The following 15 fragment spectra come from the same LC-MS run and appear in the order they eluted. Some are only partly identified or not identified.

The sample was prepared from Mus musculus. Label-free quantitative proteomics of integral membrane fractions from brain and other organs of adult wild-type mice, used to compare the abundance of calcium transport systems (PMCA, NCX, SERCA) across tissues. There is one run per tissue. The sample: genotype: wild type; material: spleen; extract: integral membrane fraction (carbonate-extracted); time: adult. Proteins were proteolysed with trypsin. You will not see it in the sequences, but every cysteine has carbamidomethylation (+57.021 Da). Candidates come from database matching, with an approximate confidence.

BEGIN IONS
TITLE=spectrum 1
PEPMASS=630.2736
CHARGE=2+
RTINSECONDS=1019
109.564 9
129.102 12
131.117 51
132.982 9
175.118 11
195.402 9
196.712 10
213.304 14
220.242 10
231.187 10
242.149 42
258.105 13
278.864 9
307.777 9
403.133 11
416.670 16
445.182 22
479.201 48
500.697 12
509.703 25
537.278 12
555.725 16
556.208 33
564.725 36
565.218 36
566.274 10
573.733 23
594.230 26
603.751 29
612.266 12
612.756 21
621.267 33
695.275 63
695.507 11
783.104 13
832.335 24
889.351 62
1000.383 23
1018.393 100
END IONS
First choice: LQEGHTDCSGR
Reliability: very strong, 99%
Explained peaks:
- y1, 175.118
- y4, 479.201
- y5, 594.230
- y6, 695.275
- y7, 832.335
- y7++, 416.670
- y8, 889.351
- y8++, 445.182
- y9, 1018.393
- y9++, 509.703
- y10++, 573.733
- b2, 242.149
- y9-H2O, 1000.383
- y9-H2O++, 500.697
- y10-H2O++, 564.725
- y10-NH3++, 565.218
- parent-H2O++, 621.267
- QE internal, 258.105

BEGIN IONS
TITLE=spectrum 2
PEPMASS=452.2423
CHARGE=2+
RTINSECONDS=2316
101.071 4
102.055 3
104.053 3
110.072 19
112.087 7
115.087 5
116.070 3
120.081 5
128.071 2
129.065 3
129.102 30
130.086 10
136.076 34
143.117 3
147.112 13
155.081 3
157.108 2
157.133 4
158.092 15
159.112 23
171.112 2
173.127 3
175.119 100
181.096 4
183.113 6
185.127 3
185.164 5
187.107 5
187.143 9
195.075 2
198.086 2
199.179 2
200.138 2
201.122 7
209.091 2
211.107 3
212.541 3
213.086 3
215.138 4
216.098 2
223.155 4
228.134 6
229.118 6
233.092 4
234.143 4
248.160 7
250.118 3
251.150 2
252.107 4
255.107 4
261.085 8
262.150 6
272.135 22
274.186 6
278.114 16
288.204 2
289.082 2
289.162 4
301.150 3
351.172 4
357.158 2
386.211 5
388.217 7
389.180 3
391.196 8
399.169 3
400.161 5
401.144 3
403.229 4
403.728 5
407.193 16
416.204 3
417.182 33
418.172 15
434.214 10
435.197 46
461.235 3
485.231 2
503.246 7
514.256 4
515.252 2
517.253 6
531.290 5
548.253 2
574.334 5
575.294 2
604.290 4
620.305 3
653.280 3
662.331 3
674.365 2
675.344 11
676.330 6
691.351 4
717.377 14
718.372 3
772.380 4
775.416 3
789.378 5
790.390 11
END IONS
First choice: unassigned

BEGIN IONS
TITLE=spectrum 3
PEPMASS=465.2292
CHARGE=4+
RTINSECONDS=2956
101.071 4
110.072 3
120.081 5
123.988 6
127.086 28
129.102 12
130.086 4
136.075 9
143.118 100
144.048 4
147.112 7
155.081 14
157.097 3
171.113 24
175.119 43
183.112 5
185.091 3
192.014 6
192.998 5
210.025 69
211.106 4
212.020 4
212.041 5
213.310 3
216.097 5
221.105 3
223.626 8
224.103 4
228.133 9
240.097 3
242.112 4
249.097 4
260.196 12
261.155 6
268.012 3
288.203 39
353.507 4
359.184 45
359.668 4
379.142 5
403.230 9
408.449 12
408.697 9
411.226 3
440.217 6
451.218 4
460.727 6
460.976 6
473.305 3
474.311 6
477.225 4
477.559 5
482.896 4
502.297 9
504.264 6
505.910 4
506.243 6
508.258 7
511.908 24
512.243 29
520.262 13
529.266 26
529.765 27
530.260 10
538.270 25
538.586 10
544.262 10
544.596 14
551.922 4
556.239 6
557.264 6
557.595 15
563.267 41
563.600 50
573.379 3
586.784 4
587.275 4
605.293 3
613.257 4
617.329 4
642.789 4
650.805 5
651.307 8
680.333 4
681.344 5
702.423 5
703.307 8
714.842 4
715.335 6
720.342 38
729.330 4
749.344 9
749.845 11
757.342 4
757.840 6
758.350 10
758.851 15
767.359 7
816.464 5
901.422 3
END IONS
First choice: GLGPSQQDPNRFDRDR
Reliability: very strong, 99%
Explained peaks:
- y1, 175.119
- y3++, 223.626
- y8++, 538.270
- y8+++, 359.184
- y10+++, 440.217
- y11+++, 482.896
- y12++, 767.359
- y12+++, 511.908
- y13+++, 544.262
- y13++++, 408.449
- y14+++, 563.267
- b2, 171.113
- b3, 228.133
- y8-H2O++, 529.266
- y9-H2O++, 586.784
- y9-NH3++, 587.275
- y10-H2O++, 650.805
- y11-H2O++, 714.842
- y11-NH3++, 715.335
- y12-H2O++, 758.350
- y12-NH3++, 758.851
- b7-NH3, 651.307
- a2, 143.118
- parent-H2O++++, 460.727
- parent-NH3++++, 460.976
- GP-CO internal, 127.086
- GP internal, 155.081
- PS-CO internal, 157.097
- PS internal, 185.091
- SQ internal, 216.097
- GPS-H2O internal, 224.103
- GPS internal, 242.112
- immonium Q, 101.071
- immonium F, 120.081
- y13++++ isotope, 408.697
- y12+++ isotope, 512.243
- y8-H2O++ isotope, 529.765
- y13+++ isotope, 544.596
- y14+++ isotope, 563.600

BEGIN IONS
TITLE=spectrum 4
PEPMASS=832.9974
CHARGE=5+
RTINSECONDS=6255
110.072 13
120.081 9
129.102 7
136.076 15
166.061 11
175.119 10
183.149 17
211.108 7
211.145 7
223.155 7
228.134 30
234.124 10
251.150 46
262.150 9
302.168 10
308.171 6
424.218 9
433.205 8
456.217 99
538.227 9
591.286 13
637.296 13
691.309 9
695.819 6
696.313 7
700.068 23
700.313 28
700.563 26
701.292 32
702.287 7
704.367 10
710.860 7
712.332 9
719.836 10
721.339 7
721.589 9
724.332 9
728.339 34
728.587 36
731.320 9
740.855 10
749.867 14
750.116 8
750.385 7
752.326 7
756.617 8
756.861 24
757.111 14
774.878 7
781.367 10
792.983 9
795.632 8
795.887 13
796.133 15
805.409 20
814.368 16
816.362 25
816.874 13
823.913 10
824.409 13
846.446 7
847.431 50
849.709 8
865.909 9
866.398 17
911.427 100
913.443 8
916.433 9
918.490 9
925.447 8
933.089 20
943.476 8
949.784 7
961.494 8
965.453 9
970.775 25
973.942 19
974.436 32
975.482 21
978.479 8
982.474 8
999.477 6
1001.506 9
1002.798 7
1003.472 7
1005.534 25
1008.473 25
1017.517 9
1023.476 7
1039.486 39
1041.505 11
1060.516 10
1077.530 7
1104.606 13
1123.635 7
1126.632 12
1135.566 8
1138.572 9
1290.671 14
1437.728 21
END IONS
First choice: LHGEQM(ox)ASYFGHSVAVTDVNGDGRHDLLVGAPLYM(ox)ESR
Reliability: very strong, 99%
Explained peaks:
- y1, 175.119
- y2, 262.150
- y4, 538.227
- y5, 701.292
- y6, 814.368
- y7, 911.427
- y7++, 456.217
- y8, 982.474
- y9, 1039.486
- y10, 1138.572
- y18++, 1001.506
- y27+++, 975.482
- b2, 251.150
- b3, 308.171
- b13++, 731.320
- b15++, 816.362
- b16++, 865.909
- b17++, 916.433
- b18++, 973.942
- b19++, 1023.476
- b26+++, 933.089
- b27+++, 970.775
- b28+++, 1008.473
- b29+++, 1041.505
- b30+++, 1060.516
- y5-CH4SO, 637.296
- y7-CH4SO, 847.431
- y7-CH4SO++, 424.218
- y8-NH3, 965.453
- a2, 223.155
- PL-CO internal, 183.149
- PL internal, 211.145
- VGA internal, 228.134
- immonium H, 110.072
- immonium F, 120.081
- immonium Y, 136.076
- b18++ isotope, 974.436

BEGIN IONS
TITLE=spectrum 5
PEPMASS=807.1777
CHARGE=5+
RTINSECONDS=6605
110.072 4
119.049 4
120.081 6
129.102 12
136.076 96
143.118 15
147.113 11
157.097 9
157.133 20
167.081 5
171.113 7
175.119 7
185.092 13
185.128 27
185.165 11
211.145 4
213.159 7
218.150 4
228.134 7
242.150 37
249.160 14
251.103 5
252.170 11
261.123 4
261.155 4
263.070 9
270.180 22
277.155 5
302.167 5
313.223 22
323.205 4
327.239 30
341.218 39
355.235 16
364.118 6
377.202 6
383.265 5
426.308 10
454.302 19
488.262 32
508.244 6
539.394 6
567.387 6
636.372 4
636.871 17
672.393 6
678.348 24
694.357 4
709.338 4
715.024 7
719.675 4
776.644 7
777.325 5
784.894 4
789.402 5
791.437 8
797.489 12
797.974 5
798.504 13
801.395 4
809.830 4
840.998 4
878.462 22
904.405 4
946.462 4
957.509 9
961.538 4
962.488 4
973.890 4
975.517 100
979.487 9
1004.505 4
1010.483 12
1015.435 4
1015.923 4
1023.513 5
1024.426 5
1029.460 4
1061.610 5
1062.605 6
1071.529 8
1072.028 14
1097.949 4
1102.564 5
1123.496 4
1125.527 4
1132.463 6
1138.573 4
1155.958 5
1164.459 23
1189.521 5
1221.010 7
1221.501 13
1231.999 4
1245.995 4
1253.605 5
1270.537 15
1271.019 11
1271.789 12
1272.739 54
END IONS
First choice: LAGIVLPNDGHCHIGTDNHYSASTTM(ox)DYPSLGLMTEK
Reliability: strong, 90%
Explained peaks:
- y1, 147.113
- y3, 377.202
- y4, 508.244
- y6, 678.348
- y7, 791.437
- y8, 878.462
- y9, 975.517
- y9++, 488.262
- y10, 1138.573
- y11, 1253.605
- b2, 185.128
- b3, 242.150
- b4, 355.235
- b5, 454.302
- b6, 567.387
- y1-H2O, 129.102
- y9-H2O, 957.509
- a2, 157.133
- a4, 327.239
- a5, 426.308
- a6, 539.394
- GI-CO internal, 143.118
- PS-CO internal, 157.097
- PS-H2O internal, 167.081
- GI internal, 171.113
- PS internal, 185.092
- IV-CO internal, 185.165
- LP internal, 211.145
- IV internal, 213.159
- YS internal, 251.103
- YP internal, 261.123
- M(ox)D internal, 263.070
- GIV internal, 270.180
- AGIV internal, 341.218
- TM(ox)D internal, 364.118
- GIVL internal, 383.265
- immonium H, 110.072
- immonium Y, 136.076

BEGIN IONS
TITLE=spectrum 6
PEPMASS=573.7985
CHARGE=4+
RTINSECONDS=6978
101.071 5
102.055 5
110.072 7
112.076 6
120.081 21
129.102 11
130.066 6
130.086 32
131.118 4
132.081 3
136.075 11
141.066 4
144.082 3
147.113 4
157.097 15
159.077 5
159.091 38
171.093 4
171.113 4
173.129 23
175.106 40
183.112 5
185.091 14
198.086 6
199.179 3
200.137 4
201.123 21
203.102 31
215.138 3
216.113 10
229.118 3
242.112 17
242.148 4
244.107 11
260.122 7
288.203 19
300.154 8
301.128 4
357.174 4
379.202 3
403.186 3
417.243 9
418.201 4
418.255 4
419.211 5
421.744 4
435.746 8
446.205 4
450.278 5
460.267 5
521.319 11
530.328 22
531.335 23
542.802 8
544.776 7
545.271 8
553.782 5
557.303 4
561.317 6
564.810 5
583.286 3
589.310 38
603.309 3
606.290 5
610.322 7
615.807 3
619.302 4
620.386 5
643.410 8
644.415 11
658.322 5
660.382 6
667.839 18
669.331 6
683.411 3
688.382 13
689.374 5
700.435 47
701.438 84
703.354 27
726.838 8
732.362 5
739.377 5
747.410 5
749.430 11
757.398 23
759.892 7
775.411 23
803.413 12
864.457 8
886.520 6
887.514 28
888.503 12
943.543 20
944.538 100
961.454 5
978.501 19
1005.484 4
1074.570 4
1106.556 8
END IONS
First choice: unidentified
Seems to contain ions of: TTGWGILEIR, charge 2, m/z 573.32; its peaks: b2 203.102, b3 260.122, y2 288.203, y3 417.243, b4 446.205, y4 530.328, y5 643.410, y6 700.435, y7 886.520

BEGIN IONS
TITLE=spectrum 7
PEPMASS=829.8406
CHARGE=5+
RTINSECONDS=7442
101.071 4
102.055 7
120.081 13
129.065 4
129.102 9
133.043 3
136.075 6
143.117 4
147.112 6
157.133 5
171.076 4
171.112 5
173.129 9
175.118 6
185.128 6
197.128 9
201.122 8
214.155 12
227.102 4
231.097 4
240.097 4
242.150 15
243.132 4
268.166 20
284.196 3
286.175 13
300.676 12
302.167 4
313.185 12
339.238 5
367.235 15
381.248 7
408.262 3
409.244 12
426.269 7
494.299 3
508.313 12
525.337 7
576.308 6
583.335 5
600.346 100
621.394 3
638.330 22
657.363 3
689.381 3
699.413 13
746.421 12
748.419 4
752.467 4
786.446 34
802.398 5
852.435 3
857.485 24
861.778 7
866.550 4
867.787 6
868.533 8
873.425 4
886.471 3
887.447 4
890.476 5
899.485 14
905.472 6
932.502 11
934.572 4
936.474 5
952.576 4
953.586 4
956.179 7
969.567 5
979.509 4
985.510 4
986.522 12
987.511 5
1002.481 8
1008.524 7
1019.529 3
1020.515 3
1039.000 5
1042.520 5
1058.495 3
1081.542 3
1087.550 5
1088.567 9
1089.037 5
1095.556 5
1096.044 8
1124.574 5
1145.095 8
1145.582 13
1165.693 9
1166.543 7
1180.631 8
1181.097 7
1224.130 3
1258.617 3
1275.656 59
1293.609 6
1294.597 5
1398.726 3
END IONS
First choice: QLALVLCTVDSRPPAQLTLSHGDQLVASSTEASVPNTLR
Reliability: strong, 90%
Explained peaks:
- y1, 175.118
- y5, 600.346
- y5++, 300.676
- y6, 699.413
- y7, 786.446
- y8, 857.485
- y9, 986.522
- b2, 242.150
- b3, 313.185
- b4, 426.269
- b5, 525.337
- b8, 899.485
- b24+++, 867.787
- b25+++, 905.472
- b4-H2O, 408.262
- b4-NH3, 409.244
- b5-NH3, 508.313
- b6-NH3, 621.394
- b26-NH3++, 1398.726
- a1, 101.071
- a2, 214.155
- ALV internal, 284.196
- immonium E, 102.055
- immonium C(cam), 133.043

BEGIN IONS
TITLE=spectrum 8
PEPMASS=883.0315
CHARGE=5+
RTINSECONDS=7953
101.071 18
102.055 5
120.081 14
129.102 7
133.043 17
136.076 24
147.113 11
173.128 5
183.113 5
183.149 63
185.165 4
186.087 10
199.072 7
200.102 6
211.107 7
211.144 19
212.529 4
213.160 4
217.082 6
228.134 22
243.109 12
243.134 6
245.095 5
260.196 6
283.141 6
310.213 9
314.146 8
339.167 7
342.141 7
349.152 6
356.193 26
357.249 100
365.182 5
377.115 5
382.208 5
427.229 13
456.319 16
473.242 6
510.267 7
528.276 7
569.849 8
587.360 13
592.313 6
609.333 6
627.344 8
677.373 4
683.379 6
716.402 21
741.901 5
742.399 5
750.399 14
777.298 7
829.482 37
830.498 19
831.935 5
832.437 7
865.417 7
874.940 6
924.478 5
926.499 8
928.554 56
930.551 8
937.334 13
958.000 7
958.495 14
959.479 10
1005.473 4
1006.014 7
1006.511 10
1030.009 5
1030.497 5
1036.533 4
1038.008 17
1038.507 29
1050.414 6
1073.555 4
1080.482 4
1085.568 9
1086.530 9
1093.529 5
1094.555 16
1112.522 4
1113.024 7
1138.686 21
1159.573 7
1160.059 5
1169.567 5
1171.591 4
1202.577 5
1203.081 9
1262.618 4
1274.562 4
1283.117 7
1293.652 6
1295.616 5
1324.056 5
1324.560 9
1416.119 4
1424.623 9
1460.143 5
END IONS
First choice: LNQATVTSNRPGLFYGQCSEICGSNHSFM(ox)PIVLEMVPLK
Reliability: very strong, 99%
Explained peaks:
- y1, 147.113
- y2, 260.196
- y3, 357.249
- y4, 456.319
- y5, 587.360
- y6, 716.402
- y7, 829.482
- y8, 928.554
- y10, 1138.686
- y10++, 569.849
- y17++, 958.000
- y18++, 1038.008
- y19++, 1094.555
- y21++, 1202.577
- b2, 228.134
- b3, 356.193
- b4, 427.229
- b5, 528.276
- b6, 627.344
- b10, 1085.568
- b14++, 750.399
- b15++, 831.935
- b17++, 924.478
- b20++, 1112.522
- y1-H2O, 129.102
- y18-CH4SO++, 1006.014
- b2-NH3, 211.107
- b3-NH3, 339.167
- b5-H2O, 510.267
- b6-H2O, 609.333
- b21-H2O++, 1160.059
- PI-CO internal, 183.149
- IV-CO internal, 185.165
- GQ internal, 186.087
- SE-H2O internal, 199.072
- QA internal, 200.102
- PI internal, 211.144
- IV internal, 213.160
- SE internal, 217.082
- NQ internal, 243.109
- EI internal, 243.134
- M(ox)P internal, 245.095
- PIV internal, 310.213
- NQA internal, 314.146
- YGQ internal, 349.152
- CSE internal, 377.115
- VLEM internal, 473.242
- PIVLEM internal, 683.379
- immonium Q, 101.071
- immonium E, 102.055
- immonium F, 120.081
- immonium C(cam), 133.043
- immonium Y, 136.076
- b15++ isotope, 832.437
- y17++ isotope, 958.495
- y18-CH4SO++ isotope, 1006.511
- y18++ isotope, 1038.507
- b20++ isotope, 1113.024
- y21++ isotope, 1203.081

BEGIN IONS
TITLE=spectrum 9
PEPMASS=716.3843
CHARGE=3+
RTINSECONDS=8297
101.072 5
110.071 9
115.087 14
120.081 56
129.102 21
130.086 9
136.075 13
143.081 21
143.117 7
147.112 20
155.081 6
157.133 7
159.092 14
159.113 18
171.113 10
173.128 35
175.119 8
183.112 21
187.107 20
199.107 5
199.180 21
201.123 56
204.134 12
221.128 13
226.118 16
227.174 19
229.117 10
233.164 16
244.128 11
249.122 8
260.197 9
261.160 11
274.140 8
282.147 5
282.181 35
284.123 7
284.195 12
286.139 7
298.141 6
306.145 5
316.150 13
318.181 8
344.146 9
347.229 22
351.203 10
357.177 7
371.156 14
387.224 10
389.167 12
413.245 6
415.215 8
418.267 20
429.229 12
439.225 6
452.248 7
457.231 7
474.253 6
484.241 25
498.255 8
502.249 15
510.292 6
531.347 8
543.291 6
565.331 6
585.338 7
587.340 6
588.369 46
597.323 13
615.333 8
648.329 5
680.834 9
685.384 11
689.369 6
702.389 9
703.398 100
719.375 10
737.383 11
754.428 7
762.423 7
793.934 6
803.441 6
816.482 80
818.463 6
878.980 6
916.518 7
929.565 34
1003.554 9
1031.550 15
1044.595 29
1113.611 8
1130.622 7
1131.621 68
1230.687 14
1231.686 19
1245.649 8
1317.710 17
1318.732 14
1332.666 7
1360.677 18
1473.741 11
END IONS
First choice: no reliable match

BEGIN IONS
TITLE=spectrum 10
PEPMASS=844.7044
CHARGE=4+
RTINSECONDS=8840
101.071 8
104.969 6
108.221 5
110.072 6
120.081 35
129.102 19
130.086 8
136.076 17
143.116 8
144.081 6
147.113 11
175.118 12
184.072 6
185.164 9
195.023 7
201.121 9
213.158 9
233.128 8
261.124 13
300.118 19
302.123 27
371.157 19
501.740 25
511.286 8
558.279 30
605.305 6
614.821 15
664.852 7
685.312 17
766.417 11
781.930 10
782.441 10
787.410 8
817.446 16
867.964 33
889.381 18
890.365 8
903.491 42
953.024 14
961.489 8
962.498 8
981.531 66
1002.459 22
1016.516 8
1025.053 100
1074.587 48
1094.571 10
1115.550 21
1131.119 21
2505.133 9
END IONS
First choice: QM(ox)GWALADLLLVSGVATATTLAWHRVSPPAAR
Reliability: strong, 90%
Explained peaks:
- y1, 175.118
- y14++, 781.930
- y15++, 817.446
- y16++, 867.964
- y17++, 903.491
- y18++, 953.024
- y19++, 981.531
- y20++, 1025.053
- y21++, 1074.587
- y22++, 1131.119
- b8, 889.381
- b9, 1002.459
- b10, 1115.550
- b6-H2O, 685.312
- a1, 101.071
- LV-CO internal, 185.164
- LV internal, 213.158
- immonium H, 110.072

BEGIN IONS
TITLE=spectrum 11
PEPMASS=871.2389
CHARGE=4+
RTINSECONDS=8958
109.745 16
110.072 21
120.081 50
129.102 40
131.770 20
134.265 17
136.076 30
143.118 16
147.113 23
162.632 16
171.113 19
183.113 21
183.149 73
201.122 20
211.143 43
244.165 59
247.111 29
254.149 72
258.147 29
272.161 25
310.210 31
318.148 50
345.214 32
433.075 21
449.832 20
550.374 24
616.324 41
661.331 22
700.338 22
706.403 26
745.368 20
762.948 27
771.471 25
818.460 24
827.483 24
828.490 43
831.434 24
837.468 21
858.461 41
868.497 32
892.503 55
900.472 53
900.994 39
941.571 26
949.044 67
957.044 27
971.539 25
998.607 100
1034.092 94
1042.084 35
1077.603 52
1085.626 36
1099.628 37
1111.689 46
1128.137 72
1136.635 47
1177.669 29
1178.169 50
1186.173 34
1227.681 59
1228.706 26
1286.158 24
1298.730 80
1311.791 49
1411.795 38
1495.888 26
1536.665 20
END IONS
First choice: GTLM(ox)ELGISPIVTSGLIMQLLAGAKIIEVGDTPK
Reliability: very strong, 99%
Explained peaks:
- y1, 147.113
- y2, 244.165
- y3, 345.214
- y6, 616.324
- y7, 745.368
- y8, 858.461
- y9, 971.539
- y10, 1099.628
- y13, 1298.730
- y14, 1411.795
- y14++, 706.403
- y15++, 762.948
- y17++, 892.503
- y18++, 949.044
- y20++, 1034.092
- y21++, 1077.603
- y22++, 1128.137
- y23++, 1177.669
- b3, 272.161
- b6, 661.331
- b8, 831.434
- b12, 1227.681
- y1-H2O, 129.102
- y16-NH3++, 818.460
- b3-H2O, 254.149
- b7-H2O, 700.338
- LG-CO internal, 143.118
- LG internal, 171.113
- IS-H2O internal, 183.113
- PI-CO internal, 183.149
- IS internal, 201.122
- PI internal, 211.143
- GIS internal, 258.147
- PIV internal, 310.210
- y23++ isotope, 1178.169
Looks chimeric with: M(ox)VALSLLGIGLALLGER, charge 2, m/z 871.52; its peaks: b2 247.111, b3 318.148, y7 771.471, y8 828.490, y9 941.571, y11 1111.689, y13 1311.791

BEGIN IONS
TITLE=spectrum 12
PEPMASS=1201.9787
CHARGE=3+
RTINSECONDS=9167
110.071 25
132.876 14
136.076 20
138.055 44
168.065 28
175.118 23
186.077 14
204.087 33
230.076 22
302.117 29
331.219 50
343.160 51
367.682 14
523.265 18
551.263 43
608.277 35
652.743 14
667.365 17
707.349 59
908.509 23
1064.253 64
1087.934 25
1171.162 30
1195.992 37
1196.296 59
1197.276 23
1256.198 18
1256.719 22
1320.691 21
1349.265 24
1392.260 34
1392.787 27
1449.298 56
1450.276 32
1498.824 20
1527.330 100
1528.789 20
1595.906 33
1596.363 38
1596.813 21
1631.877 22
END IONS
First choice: NDLAHGVNSGQGLGIEIIGTLQLVLCVLATTDRR
Reliability: strong, 90%
Explained peaks:
- y1, 175.118
- y2, 331.219
- y16++, 908.509
- y21++, 1171.162
- y23++, 1256.198
- y26++, 1392.260
- y27++, 1449.298
- y28++, 1498.824
- y29++, 1527.330
- b2, 230.076
- b3, 343.160
- b5, 551.263
- b6, 608.277
- b7, 707.349
- a5, 523.265
- parent-H2O+++, 1195.992
- parent-NH3+++, 1196.296
- immonium H, 110.071

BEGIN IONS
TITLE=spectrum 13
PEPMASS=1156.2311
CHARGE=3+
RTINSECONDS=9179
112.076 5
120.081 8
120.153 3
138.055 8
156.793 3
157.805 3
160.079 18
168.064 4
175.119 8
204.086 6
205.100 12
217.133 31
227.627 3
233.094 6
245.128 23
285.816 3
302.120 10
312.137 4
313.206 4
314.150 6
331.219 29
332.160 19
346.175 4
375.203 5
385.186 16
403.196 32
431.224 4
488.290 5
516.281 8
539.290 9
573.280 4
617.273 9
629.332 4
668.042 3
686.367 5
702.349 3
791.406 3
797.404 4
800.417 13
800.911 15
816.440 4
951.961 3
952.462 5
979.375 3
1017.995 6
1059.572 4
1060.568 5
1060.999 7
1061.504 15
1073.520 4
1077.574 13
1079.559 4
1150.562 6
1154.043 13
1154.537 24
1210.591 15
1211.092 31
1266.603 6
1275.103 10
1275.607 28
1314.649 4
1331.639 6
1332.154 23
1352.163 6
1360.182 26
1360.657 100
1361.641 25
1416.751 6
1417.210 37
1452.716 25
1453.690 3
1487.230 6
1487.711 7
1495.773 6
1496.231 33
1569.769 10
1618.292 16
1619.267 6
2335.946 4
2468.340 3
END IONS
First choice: MTPFSAIGLELWSMTSDIFFDNFIISGDRR
Reliability: strong, 90%
Explained peaks:
- y1, 175.119
- y2, 331.219
- y9, 1077.574
- y9++, 539.290
- y13++, 800.417
- y16++, 951.961
- y18++, 1060.999
- y19++, 1154.043
- y20++, 1210.591
- y21++, 1275.103
- y22++, 1331.639
- b2, 233.094
- y2-H2O, 313.206
- y5-NH3, 573.280
- y6-NH3, 686.367
- y9-H2O, 1059.572
- y9-NH3, 1060.568
- y13-H2O++, 791.406
- y21-NH3++, 1266.603
- y26-NH3++, 1487.230
- b3-H2O, 312.137
- b6-H2O, 617.273
- a2, 205.100
- parent-NH3+++, 1150.562
- PFS-H2O internal, 314.150
- PFS internal, 332.160
- TPF internal, 346.175
- NFI internal, 375.203
- PFSA internal, 403.196
- PFSAI internal, 516.281
- immonium F, 120.081
- y16++ isotope, 952.462
- y18++ isotope, 1061.504
- y19++ isotope, 1154.537
- y20++ isotope, 1211.092
- y21++ isotope, 1275.607

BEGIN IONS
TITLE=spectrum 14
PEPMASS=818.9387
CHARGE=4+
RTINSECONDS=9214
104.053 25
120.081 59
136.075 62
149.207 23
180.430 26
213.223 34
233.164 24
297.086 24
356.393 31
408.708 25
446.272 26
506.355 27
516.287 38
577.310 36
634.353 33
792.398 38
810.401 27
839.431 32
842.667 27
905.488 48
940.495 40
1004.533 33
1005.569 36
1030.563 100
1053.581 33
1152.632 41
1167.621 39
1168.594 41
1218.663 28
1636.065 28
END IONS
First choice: GSGFHLDLLLVVGMGGVAALFGMPWLSATTVR
Reliability: weak, 60%
Explained peaks:
- y6, 634.353
- y9, 1030.563
- b9, 940.495
- b10, 1053.581
- b11, 1152.632
- immonium M, 104.053
- immonium F, 120.081

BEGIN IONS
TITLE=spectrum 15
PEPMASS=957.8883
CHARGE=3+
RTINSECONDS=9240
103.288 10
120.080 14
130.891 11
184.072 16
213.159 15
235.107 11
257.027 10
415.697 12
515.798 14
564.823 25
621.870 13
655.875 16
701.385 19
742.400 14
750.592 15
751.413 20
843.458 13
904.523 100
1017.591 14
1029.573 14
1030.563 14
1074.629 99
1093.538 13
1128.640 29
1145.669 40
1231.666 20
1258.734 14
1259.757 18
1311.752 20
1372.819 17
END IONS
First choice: TRLPYVALDVICVLLAGLPFAILTSR
Reliability: strong, 90%
Explained peaks:
- y8, 904.523
- y10, 1074.629
- y11, 1145.669
- y12, 1258.734
- b9, 1029.573
- b10, 1128.640
- b10++, 564.823
- b12++, 701.385
- b13-NH3++, 742.400
- VI internal, 213.159
- immonium F, 120.080